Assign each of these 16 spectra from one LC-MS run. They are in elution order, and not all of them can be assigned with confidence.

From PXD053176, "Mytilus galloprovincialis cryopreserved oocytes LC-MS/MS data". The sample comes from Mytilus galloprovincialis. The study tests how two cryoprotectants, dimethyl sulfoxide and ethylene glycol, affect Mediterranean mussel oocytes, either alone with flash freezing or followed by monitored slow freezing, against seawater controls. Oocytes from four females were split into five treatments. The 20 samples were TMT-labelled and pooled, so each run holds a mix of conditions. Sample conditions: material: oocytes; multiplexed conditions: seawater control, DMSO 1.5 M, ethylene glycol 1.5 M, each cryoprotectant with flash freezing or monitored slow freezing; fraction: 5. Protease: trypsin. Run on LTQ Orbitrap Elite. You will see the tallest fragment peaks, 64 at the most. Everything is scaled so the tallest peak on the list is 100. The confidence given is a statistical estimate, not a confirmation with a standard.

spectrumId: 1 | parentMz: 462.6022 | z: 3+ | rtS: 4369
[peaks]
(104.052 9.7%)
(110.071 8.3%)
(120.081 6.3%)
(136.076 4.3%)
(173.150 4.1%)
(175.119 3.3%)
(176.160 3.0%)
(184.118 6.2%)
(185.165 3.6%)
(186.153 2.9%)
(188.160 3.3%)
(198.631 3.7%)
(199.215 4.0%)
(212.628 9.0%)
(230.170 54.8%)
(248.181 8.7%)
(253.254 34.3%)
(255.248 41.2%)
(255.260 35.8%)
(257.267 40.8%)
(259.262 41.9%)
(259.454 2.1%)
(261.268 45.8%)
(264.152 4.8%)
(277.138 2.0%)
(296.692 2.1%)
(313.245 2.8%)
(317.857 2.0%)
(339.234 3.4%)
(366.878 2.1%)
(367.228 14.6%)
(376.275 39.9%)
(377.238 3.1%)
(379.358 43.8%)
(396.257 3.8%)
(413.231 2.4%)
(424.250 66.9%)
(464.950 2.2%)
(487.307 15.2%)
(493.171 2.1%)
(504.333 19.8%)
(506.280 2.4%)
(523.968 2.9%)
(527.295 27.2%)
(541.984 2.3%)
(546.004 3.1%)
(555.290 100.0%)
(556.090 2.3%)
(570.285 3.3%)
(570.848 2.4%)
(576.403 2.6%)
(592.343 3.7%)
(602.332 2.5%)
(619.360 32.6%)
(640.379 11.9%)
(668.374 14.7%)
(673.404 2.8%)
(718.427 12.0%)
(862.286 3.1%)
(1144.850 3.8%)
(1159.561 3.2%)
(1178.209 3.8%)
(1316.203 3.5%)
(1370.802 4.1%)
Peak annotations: {"b3": 555.290, "b2": 424.250, "tag ion": 230.170, "y1": 376.275, "y3": 619.360, "a3": 527.295, "y2": 504.333, "y2-NH3": 487.307, "b4": 668.374, "b1": 367.228, "y4": 718.427, "a4": 640.379, "imm. M": 104.052, "b2++": 212.628, "imm. H": 110.071, "b1++": 184.118, "a2": 396.257, "a1": 339.234, "y3-NH3": 602.332}
Candidate peptides:
1) (tmt)-HGMIVDQK(tmt) (0.98)

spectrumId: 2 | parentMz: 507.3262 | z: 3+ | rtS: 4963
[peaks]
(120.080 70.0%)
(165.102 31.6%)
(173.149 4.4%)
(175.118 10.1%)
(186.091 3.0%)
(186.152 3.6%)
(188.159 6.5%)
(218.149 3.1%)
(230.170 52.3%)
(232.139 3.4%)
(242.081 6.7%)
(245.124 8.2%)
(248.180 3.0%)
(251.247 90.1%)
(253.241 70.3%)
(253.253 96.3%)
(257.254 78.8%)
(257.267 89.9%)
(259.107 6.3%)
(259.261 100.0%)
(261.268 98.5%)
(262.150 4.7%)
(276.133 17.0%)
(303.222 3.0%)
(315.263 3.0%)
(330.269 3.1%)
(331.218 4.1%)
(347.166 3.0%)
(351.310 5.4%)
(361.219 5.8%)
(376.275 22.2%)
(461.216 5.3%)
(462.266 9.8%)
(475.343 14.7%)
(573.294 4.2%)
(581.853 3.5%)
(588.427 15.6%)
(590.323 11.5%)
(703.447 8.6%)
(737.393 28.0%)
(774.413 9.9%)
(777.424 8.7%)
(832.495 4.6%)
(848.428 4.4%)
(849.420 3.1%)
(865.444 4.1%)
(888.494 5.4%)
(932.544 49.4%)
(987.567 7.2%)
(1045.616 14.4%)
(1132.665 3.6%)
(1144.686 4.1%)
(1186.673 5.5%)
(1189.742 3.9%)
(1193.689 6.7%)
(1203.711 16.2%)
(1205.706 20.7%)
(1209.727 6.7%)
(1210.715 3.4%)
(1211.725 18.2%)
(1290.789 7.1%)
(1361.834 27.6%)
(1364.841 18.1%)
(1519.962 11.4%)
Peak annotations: {"tag ion": 230.170, "b4": 932.544, "y1": 376.275, "y3": 588.427, "y2": 475.343, "b5": 1045.616, "prec": 1519.962, "y4": 703.447, "y5": 832.495, "b6": 1144.686, "b1": 331.218, "y6": 1189.742, "a1": 303.222}
Candidate peptides:
1) (tmt)-TK(tmt)EDLVK(tmt) (0.90)

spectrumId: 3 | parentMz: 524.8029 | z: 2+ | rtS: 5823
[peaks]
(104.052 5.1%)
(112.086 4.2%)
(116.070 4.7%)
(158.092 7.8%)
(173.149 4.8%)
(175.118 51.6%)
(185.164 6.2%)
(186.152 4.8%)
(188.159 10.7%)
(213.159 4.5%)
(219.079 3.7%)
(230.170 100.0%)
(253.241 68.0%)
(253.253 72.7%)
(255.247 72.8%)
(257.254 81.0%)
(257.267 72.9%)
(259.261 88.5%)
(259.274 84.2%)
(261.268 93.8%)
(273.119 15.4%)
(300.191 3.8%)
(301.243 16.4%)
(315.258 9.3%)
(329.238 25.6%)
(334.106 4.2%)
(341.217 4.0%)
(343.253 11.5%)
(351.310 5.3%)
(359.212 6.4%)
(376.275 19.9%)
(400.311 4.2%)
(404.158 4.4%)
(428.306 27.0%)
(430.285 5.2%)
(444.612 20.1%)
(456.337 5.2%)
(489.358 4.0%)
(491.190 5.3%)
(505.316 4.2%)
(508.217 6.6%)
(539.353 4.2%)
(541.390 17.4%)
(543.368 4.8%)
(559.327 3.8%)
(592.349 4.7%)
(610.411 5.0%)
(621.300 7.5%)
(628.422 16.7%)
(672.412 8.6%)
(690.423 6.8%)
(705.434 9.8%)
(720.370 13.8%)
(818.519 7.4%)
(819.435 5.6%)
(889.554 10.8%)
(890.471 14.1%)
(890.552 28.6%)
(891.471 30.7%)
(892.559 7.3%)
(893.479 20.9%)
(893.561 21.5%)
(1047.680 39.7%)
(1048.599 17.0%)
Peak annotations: {"tag ion": 230.170, "y1": 175.118, "b2": 428.306, "b1": 329.238, "b3": 541.390, "prec": 1048.599, "b4": 628.422, "a1": 301.243, "y2-NH3": 273.119, "y6": 720.370, "y1-NH3": 158.092, "y5": 621.300, "y4": 508.217, "y4-NH3": 491.190, "imm. M": 104.052, "b4-H2O": 610.411, "y3-NH3": 404.158, "a2": 400.311, "imm. R-NH3": 112.086}
Candidate peptides:
1) (tmt)-VVISMDR (0.90)

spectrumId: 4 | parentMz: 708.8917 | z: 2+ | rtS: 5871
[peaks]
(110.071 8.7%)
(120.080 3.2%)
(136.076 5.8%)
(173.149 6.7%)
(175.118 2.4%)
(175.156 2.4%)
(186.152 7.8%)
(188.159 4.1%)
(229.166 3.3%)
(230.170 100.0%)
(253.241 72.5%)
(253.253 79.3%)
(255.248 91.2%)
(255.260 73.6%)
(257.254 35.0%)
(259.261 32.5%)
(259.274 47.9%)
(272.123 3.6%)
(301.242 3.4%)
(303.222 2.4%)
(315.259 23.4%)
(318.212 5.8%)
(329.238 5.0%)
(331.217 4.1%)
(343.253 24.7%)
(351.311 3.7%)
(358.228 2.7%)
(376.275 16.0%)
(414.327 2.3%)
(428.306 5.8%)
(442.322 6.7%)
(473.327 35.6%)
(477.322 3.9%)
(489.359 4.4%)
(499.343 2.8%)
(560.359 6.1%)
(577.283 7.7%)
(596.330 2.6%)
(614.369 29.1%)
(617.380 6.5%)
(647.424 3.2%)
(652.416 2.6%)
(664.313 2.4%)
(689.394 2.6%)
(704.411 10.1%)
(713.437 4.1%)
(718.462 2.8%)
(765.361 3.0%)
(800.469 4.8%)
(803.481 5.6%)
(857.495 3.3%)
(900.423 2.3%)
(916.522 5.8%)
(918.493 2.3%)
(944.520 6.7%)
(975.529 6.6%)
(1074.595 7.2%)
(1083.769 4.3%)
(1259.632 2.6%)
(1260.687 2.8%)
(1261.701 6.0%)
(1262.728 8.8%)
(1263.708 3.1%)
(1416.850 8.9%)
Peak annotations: {"tag ion": 230.170, "y1": 376.275, "b3": 577.283, "imm. Y": 136.076, "y2": 489.359, "b1": 331.217, "b5": 765.361, "y3": 652.416, "b4": 664.313, "a1": 303.222}
Candidate peptides:
1) (tmt)-TMDSTYIK(tmt) (0.85)

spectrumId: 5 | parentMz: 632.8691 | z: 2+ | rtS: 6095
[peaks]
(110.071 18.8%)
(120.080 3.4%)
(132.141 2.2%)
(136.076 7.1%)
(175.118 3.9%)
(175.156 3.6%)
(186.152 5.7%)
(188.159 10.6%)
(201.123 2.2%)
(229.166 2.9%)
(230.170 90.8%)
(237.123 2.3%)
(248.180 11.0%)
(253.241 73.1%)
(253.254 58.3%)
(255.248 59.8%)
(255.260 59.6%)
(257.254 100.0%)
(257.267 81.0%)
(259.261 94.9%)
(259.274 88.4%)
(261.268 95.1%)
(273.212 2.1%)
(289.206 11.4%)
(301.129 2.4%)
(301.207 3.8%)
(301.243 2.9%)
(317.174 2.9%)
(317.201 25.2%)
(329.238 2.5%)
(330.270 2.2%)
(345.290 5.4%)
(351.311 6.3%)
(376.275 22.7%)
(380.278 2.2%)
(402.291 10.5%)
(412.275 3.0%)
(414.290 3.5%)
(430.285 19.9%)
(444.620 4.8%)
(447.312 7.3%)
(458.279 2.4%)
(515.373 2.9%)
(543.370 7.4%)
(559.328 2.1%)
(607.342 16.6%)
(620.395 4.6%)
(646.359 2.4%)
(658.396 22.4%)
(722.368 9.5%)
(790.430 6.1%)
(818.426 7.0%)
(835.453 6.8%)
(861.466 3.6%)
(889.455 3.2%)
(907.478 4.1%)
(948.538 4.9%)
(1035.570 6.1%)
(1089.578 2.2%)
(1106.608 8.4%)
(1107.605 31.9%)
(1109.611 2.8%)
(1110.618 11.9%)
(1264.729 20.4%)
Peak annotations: {"tag ion": 230.170, "b1": 317.201, "y1": 376.275, "b4": 658.396, "prec": 1264.729, "b2": 430.285, "y3": 607.342, "a1": 289.206, "a2": 402.291, "y4": 722.368, "b3": 543.370, "y2": 447.312, "b5": 818.426, "y5": 835.453, "a5": 790.430, "y6": 948.538, "a6": 861.466, "b6": 889.455, "b2-H2O": 412.275, "a3": 515.373}
Candidate peptides:
1) (tmt)-SLLDC(cam)AK(tmt) (0.90)

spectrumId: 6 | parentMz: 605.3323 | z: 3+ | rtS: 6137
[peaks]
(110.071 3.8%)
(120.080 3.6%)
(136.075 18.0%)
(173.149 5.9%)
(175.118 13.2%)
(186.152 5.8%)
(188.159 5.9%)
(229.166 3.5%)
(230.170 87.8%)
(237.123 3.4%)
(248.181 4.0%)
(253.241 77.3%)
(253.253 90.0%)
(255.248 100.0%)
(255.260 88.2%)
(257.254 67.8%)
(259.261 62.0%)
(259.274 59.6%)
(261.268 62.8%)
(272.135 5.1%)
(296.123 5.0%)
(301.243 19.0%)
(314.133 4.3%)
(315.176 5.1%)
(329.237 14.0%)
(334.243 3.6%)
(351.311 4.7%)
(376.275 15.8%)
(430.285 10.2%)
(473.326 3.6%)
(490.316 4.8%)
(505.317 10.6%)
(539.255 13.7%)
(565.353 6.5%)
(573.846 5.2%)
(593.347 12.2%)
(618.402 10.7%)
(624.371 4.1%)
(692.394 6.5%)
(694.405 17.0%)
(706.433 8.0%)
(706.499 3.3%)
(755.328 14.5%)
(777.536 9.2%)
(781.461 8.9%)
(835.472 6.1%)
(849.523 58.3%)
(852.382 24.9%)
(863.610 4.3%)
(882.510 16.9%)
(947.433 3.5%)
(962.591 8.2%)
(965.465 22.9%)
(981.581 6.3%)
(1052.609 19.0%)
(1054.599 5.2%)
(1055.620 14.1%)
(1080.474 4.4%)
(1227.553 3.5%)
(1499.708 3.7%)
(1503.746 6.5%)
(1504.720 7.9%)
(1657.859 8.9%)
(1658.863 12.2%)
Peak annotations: {"tag ion": 230.170, "b3": 849.523, "y6": 965.465, "y1": 376.275, "y2": 505.317, "imm. F": 120.080, "y8": 1227.553, "a2": 706.499}
Candidate peptides:
1) (tmt)-K(tmt)FDSDEEEK(tmt) (0.50)
2) (tmt)-VTLYEK(tmt)SEAC(cam)R (0.10)

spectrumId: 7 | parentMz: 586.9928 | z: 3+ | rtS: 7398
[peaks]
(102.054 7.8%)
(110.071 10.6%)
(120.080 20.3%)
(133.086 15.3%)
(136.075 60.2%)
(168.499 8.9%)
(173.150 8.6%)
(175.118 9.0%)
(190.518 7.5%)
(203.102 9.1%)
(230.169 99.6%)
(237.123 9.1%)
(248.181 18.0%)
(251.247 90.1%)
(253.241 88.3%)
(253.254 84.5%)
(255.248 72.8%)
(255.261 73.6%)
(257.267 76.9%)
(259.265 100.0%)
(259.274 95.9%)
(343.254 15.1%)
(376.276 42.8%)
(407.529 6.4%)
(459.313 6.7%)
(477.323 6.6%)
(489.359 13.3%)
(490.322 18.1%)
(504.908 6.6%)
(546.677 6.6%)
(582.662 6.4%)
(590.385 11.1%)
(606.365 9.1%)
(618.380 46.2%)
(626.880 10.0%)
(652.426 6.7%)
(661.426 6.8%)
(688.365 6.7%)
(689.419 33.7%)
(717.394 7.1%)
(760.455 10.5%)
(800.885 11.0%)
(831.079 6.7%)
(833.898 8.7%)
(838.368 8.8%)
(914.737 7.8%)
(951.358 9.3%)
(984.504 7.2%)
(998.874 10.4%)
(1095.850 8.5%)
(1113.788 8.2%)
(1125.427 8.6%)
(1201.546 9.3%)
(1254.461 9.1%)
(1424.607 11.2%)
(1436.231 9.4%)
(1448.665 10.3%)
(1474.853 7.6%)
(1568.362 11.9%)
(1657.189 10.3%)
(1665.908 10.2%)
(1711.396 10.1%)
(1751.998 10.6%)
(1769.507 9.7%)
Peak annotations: none
Candidate peptides: unassigned

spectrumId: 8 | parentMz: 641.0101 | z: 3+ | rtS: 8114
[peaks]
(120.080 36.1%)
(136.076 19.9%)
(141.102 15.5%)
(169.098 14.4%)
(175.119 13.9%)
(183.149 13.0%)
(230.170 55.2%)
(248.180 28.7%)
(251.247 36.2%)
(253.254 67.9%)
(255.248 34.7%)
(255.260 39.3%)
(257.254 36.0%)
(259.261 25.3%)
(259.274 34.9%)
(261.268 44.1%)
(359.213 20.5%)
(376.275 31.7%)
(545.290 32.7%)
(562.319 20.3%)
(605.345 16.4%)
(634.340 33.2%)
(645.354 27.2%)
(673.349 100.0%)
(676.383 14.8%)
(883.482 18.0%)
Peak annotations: {"b3": 673.349, "tag ion": 230.170, "imm. F": 120.080, "b2": 545.290, "y1": 376.275, "a3": 645.354, "b1": 359.213, "b5": 883.482, "y3": 605.345, "y4": 676.383}
Candidate peptides:
1) (tmt)-EWQPLFTNANDK(tmt) (0.95)

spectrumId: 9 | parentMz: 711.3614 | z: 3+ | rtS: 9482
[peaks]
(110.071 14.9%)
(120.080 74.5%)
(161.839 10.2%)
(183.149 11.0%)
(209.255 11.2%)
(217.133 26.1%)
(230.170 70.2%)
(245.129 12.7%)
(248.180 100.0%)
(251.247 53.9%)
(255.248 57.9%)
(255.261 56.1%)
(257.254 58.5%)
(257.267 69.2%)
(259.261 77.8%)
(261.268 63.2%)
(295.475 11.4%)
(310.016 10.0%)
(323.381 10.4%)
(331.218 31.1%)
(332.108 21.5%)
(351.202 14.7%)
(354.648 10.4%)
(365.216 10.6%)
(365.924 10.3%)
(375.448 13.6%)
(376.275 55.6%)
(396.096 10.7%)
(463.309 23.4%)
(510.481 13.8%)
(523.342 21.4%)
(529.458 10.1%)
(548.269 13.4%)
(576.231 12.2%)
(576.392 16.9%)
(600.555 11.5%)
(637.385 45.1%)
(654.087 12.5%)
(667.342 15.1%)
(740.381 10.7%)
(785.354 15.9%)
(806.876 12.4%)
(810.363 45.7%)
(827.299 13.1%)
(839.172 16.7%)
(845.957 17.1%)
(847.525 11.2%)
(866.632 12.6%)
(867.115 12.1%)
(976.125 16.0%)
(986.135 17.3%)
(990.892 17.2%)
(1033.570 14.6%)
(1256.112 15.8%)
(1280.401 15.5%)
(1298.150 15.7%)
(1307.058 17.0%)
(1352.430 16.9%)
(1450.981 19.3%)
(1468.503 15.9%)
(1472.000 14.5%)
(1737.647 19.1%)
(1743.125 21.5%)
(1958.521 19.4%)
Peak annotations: {"imm. F": 120.080, "tag ion": 230.170, "y1": 376.275, "b5": 810.363, "b1": 331.218, "y2": 463.309, "y3": 576.392, "b3": 548.269}
Candidate peptides:
1) (tmt)-TC(cam)GFDFNGALEDISK(tmt) (0.75)

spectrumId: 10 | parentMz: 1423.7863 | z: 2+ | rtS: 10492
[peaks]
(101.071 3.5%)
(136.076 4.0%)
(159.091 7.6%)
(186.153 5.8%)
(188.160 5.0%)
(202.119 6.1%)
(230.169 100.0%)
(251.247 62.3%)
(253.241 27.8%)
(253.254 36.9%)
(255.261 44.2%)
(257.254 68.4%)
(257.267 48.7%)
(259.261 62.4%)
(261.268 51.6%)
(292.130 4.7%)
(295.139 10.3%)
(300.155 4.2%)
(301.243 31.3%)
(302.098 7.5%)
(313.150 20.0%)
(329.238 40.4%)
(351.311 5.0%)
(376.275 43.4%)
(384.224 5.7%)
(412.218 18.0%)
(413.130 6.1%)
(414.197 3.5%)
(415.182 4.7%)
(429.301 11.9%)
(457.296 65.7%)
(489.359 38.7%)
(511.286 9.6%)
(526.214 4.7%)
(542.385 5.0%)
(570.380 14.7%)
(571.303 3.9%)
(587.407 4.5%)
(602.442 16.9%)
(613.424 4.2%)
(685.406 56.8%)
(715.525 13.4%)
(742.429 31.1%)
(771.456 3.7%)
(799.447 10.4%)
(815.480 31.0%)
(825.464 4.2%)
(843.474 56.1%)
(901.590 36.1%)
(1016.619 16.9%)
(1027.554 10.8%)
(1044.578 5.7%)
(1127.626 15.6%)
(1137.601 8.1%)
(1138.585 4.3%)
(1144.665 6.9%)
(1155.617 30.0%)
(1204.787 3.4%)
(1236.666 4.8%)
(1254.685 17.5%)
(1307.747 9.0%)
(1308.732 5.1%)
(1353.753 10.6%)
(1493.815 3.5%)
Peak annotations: none
Candidate peptides: none found

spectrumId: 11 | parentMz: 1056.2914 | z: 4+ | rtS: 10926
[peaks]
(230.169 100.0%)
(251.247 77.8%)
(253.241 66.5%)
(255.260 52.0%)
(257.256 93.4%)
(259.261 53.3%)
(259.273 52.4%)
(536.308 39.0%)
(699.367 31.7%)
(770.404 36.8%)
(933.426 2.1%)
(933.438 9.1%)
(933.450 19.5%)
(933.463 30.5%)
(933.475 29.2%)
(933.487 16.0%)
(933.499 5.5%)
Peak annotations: none
Candidate peptides: unknown

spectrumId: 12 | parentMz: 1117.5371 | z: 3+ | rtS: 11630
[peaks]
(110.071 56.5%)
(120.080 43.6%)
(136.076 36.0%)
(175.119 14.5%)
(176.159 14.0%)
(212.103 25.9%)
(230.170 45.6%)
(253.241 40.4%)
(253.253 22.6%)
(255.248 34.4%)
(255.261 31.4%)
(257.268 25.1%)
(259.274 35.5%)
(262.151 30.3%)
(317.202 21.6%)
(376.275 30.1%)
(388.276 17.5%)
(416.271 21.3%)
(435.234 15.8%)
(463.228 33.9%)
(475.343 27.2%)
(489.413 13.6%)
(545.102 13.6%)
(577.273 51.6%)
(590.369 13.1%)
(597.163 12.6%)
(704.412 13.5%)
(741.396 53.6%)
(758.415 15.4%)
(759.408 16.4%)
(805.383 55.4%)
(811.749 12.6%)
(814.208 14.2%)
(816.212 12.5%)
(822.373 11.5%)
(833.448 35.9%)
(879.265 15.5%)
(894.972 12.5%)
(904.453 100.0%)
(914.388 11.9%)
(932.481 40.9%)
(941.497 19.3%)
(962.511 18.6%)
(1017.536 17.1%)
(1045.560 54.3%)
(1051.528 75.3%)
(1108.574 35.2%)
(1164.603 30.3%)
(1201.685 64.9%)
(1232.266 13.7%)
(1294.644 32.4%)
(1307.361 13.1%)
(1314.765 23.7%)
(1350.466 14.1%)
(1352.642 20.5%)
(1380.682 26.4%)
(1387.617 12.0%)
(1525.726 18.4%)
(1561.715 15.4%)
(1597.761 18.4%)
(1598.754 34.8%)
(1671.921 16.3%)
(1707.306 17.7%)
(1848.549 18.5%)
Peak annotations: {"b6-CH4SO": 904.453, "b7-CH4SO": 1051.528, "b5": 805.383, "b5-CH4SO": 741.396, "tag ion": 230.170, "imm. F": 120.080, "imm. Y": 136.076, "y5": 833.448, "y7": 1108.574, "b8-CH4SO": 1164.603, "y1": 376.275, "y2": 475.343, "b10-CH4SO": 1380.682, "y4": 704.412, "y3": 590.369}
Candidate peptides:
1) (tmt)-M(ox)EGLEYFLESYFGPNGYFQENDVK(tmt) (0.85)

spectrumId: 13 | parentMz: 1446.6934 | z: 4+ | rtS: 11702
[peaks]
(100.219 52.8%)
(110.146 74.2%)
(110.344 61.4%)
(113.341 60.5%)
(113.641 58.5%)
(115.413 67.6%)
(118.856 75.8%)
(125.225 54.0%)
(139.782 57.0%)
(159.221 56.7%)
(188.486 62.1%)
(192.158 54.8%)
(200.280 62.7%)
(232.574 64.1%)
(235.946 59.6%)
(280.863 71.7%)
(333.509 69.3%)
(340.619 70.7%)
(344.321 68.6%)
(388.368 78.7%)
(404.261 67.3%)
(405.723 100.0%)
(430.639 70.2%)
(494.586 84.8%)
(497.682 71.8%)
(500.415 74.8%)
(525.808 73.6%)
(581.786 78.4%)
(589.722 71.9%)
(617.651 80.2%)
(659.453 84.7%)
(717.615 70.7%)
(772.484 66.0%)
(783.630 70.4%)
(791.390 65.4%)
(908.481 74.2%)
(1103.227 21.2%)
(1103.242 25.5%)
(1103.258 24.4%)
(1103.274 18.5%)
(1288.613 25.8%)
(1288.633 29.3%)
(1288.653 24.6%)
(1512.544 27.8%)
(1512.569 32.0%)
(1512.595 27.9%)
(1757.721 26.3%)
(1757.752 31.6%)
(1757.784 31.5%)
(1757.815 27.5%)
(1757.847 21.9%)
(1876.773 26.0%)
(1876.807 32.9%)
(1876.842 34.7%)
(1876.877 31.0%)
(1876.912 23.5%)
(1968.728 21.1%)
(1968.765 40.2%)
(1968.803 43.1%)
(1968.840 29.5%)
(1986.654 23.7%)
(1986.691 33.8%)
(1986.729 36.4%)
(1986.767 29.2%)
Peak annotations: none
Candidate peptides: none found

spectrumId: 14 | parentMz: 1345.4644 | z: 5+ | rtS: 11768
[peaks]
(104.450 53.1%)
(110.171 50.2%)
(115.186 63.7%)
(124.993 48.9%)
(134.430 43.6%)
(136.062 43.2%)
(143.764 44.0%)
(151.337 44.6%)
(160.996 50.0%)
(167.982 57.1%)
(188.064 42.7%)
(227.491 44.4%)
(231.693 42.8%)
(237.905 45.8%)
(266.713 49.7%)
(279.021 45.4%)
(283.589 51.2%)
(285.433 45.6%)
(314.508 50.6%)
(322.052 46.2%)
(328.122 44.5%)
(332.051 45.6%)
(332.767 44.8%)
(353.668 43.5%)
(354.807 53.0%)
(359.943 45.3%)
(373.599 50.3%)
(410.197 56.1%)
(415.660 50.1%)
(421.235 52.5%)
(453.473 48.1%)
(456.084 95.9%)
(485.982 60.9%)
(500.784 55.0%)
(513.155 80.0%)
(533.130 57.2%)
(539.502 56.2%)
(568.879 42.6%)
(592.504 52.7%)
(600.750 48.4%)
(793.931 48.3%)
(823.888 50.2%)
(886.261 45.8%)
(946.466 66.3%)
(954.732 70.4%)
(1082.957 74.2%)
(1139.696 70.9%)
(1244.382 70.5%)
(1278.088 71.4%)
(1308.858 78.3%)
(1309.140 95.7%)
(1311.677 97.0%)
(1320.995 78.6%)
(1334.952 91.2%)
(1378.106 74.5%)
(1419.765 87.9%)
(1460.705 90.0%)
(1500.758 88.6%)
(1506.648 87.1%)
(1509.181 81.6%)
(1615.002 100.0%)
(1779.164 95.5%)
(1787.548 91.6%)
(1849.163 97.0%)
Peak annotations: none
Candidate peptides: unknown

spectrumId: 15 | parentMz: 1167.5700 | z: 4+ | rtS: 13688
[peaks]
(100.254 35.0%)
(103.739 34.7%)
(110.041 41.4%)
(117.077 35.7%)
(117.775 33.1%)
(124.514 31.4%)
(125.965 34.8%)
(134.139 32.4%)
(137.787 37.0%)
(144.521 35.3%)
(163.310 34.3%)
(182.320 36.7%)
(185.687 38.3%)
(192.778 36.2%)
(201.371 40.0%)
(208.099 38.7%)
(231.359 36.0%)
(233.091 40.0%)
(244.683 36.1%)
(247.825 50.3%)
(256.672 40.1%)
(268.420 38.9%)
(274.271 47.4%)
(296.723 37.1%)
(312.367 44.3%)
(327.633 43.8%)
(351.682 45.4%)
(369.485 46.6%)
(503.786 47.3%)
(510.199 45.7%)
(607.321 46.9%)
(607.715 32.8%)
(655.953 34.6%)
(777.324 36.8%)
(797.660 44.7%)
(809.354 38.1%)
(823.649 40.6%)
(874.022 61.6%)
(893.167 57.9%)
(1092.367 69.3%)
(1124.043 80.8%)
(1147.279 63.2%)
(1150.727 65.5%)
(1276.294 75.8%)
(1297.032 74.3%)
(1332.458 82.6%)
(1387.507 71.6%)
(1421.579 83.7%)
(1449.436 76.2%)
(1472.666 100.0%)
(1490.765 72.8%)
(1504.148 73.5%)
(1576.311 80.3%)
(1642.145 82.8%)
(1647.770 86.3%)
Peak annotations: none
Candidate peptides: unknown

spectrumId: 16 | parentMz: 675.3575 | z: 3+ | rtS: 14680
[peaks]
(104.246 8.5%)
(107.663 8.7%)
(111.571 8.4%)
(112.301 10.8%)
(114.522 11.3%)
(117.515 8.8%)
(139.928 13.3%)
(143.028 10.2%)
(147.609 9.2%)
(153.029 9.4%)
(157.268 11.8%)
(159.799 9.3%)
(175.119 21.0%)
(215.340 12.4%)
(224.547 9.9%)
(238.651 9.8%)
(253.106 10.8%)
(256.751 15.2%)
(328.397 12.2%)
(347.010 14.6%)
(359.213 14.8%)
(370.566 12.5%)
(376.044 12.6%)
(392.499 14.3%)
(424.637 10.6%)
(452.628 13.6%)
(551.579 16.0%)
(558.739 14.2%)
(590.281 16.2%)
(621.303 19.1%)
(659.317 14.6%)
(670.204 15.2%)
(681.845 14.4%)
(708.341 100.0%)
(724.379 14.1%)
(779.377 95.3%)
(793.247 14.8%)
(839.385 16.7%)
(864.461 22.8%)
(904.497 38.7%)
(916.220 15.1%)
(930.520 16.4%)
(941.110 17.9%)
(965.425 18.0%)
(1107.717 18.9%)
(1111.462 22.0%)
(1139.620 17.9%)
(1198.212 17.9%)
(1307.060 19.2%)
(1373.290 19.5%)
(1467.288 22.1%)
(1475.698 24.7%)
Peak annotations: {"b4": 708.341, "b5": 779.377, "y8": 904.497, "y1": 175.119, "y5": 621.303, "b1": 359.213}
Candidate peptides:
1) (tmt)-ESFDALVEGIIMSIDR (0.80)